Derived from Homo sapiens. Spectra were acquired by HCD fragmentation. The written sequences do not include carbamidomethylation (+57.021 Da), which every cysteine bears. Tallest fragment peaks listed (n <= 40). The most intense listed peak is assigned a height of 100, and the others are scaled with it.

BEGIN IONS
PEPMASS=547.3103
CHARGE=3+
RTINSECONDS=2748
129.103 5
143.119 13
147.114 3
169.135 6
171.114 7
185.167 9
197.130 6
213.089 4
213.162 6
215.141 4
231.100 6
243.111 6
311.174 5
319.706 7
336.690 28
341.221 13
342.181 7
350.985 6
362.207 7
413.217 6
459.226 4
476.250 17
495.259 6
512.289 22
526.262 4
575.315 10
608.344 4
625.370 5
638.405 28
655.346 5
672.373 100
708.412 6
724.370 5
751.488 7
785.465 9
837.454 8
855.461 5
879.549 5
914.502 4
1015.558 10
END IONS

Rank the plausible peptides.
1. AVQNVITELPVNSQK, 99%

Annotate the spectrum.
y1-H2O at 129.10, a2 at 143.12, y1 at 147.11, internal-PV-CO at 169.14, b2 at 171.11, internal-VI-CO at 185.17, internal-PV at 197.13, internal-TE-H2O at 213.09, internal-VI at 213.16, internal-IT at 215.14, internal-TE at 231.10, internal-QN at 243.11, internal-PVN at 311.17, y6++ at 336.69, internal-VQN at 342.18, y3 at 362.21, b4 at 413.22, y4-NH3 at 459.23, y4 at 476.25, b5-NH3 at 495.26, b5 at 512.29, y5 at 575.32, b6-NH3 at 608.34, b6 at 625.37, y6-NH3 at 655.35, y6 at 672.37, b7-H2O at 708.41, y7 at 785.47, b8-H2O at 837.45, b8 at 855.46, y8 at 914.50, y9 at 1015.56